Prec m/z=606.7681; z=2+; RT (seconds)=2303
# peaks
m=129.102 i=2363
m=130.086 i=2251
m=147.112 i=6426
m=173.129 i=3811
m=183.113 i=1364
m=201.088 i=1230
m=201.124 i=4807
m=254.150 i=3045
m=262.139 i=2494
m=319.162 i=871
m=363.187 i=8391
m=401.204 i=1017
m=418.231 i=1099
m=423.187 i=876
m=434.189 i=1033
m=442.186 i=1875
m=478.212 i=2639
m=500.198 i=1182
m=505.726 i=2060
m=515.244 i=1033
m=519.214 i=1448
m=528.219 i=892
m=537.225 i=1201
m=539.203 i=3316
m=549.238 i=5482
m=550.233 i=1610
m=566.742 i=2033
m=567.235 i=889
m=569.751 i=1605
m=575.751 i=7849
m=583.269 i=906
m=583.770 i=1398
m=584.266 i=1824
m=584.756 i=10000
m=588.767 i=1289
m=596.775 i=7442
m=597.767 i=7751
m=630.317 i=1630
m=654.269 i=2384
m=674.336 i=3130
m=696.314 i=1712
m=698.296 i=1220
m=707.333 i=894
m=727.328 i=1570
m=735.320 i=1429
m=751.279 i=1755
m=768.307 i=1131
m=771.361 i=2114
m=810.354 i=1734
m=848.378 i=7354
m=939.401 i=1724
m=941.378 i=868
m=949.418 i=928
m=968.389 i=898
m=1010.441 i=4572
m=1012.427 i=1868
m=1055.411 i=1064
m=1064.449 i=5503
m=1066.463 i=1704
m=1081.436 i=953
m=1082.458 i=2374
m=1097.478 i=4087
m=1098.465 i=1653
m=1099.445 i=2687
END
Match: LSAENPVDTDK plus an aluminium ion in place of three protons (+23.958 Da), site not determined 90%
From protein: Pre-mRNA-splicing factor ATP-dependent RNA helicase-like protein cdc28 (cdc28, Q10752); Protein positions: 391-401; Taxon: Schizosaccharomyces pombe
Assignments:
129.10 y1-H2O
130.09 y1-NH3
147.11 y1
173.13 a2
183.11 b2-H2O
201.12 b2
254.15 b3-H2O
262.14 y2
363.19 y3
478.21 y4
539.20 b5
550.23 y10^2+
597.77 precursor-H2O^2+
674.34 y6
707.33 a7
735.32 b7
771.36 y7-NH3
941.38 y8
1012.43 y9
1081.44 y10-H2O
1099.45 y10

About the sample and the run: The material is from Schizosaccharomyces pombe. Protein digestion was performed with trypsin. Instrument used: LTQ Orbitrap Elite. Fragmentation used: HCD.